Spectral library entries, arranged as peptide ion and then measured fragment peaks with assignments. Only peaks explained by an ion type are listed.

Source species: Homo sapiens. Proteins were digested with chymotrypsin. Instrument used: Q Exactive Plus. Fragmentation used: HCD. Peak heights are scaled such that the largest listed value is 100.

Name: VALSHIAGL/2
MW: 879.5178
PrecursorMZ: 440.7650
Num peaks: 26
110.071 18 Imm-H
132.102 28 y1
143.118 100 a2
157.133 6 int AL-CO
171.112 63 b2
185.128 6 int AL
189.123 25 y2
223.155 4 int HI-CO
225.098 15 int SH
251.150 12 int HI
260.160 3 y3
320.171 10 int LSH-H2O
322.186 3 int HIA
338.181 59 int LSH
409.218 31 int ALSH
451.265 32 int LSHI
490.275 3 b5-H2O
508.287 12 b5
510.301 14 y5
579.323 13 y6-H2O
597.336 19 y6
621.370 6 b6
692.411 8 b7
710.418 32 y7
749.433 6 b8
781.455 33 y8
Conf.: high

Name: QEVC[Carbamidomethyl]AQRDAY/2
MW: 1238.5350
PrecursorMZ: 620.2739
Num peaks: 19
101.071 17 a1
102.055 11 Imm-E
133.043 23 Imm-C(cam)
136.075 31 Imm-Y
182.081 33 y1
230.114 17 a2
240.099 21 b2-H2O
241.082 12 b2-NH3
258.108 24 b2
339.166 13 b3-H2O
357.176 10 b3
520.731 12 b9-H2O(2+)
524.247 17 y4
611.268 100 precursor-H2O(2+)
611.762 52 precursor-NH3(2+)
652.305 27 y5
723.341 40 y6
883.372 65 y7
982.444 53 y8
Conf.: high

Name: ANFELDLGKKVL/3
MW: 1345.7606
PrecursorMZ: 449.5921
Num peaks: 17
120.081 100 Imm-F
132.102 16 y1
169.060 21 b2-NH3
186.088 25 b2
231.170 7 y2
329.234 10 y6(2+)
443.292 24 y8(2+)
498.807 10 y9-H2O(2+)
507.812 8 y9(2+)
544.378 10 y5
550.297 22 b10-NH3(2+)
581.344 8 y10(2+)
629.859 12 y11-NH3(2+)
657.462 10 y6
754.474 10 y7-H2O
772.487 12 y7
885.571 9 y8
Conf.: high

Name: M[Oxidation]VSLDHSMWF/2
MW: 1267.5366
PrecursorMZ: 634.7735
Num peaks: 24
104.053 19 Imm-M
110.071 14 Imm-H
120.081 100 Imm-F
159.091 94 Imm-W
166.086 68 y1
173.128 6 int SL-CO
183.112 9 b2-CH4SO
201.123 10 int SL
219.116 93 a2
225.098 5 int HS
247.111 20 b2
334.144 6 b3
352.165 11 y2
384.671 6 b7-H2O(2+)
393.676 12 b7(2+)
453.209 12 int SLDH
562.253 5 b5
722.349 6 b7-CH4SO
768.329 6 b7-H2O
786.343 16 b7
853.383 9 b8-CH4SO
899.372 15 b8-H2O
917.381 23 b8
1022.435 13 y8
Conf.: high